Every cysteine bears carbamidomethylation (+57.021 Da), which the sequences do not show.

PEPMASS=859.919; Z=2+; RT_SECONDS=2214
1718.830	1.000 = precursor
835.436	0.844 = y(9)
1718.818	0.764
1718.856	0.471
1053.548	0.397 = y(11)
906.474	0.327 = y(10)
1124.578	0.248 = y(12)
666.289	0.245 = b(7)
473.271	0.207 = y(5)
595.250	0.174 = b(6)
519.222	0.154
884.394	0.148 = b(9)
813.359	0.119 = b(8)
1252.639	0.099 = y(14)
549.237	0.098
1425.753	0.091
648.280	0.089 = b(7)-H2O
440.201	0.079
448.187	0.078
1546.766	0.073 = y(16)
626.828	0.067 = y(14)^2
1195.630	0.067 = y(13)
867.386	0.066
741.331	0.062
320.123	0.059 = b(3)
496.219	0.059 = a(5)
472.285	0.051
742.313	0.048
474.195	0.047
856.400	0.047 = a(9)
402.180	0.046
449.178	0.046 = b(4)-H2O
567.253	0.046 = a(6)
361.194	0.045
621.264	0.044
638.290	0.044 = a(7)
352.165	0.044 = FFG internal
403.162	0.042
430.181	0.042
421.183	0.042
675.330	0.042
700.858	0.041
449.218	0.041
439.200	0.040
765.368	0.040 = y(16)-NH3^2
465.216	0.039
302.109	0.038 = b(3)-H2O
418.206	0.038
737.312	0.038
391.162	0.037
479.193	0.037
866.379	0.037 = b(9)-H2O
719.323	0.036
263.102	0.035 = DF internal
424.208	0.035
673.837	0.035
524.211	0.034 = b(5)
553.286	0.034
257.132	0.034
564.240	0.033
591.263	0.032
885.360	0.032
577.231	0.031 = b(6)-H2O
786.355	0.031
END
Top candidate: GDFFGAAFAPAGHPSAAK
Probability correct: 0.99
Modifications: none | Elemental formula: C80H111N21O22 | Theoretical neutral mass: 1717.8213 Da | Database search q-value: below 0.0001 | Precursor neutral mass: 1717.823 Da | Stretches of unproven order: G1-D2, P10-H13, P14-K18

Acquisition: Origin (species): Caulobacter vibrioides NA1000. Sample conditions: strain: NA1000; medium: PYE. The protease here was trypsin. The spectra were recorded on timsTOF Pro.